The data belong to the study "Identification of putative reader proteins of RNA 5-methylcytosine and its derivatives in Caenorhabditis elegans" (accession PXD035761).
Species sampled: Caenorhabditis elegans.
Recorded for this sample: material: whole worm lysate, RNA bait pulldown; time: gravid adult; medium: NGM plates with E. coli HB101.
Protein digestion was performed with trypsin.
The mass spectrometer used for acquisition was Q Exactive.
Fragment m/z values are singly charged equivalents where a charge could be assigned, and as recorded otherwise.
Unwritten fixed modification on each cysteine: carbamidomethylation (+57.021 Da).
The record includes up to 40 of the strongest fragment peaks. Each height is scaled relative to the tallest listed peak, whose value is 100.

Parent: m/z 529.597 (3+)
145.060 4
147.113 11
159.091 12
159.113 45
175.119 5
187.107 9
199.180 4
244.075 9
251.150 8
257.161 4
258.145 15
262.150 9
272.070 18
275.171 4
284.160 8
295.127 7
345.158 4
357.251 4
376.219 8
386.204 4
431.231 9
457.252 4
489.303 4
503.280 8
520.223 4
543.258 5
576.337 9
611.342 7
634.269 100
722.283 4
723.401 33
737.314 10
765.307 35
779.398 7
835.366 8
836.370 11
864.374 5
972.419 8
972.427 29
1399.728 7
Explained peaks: y1 147.113, y2-H2O 257.161, y2-NH3 258.145, y2 275.171, internal NMV 345.158, y3 376.219, y4 489.303, b4 520.223, y5 576.337, b5 634.269, y6 723.401, a6 737.314, b6 765.307, b7 864.374
Peptide candidates:
1. [-17.0265]-QRHDNMVFSLTQK (confident)
Modified residues: cyclisation to pyroglutamate on the N-terminus | Chemical formula: C68H107N21O21S | Monoisotopic mass: 1585.7671 Da | Share of listed intensity explained: 49% | Backbone bonds with an ion: 9 of 12 | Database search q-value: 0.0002 | From protein: Eukaryotic translation initiation factor 3 subunit H (eif-3.H, O01974) | Neutral mass: 1585.769 Da